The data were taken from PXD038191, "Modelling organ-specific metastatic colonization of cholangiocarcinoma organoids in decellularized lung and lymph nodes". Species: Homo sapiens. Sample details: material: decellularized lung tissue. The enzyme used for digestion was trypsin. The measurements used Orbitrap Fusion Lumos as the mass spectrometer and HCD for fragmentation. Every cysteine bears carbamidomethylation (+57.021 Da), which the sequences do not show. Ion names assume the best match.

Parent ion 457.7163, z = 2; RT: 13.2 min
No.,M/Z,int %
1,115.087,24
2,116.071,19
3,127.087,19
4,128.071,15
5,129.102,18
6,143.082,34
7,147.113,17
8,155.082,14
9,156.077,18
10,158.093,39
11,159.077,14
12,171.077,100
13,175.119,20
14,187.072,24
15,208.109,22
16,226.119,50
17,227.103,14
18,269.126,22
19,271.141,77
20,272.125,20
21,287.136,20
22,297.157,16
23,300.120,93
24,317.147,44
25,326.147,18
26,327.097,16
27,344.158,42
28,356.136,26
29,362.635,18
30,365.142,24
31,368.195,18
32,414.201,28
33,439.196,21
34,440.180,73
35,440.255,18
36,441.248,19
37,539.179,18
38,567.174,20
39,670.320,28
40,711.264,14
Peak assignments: -
Shortlist: none found
Neutral mass: 913.418 Da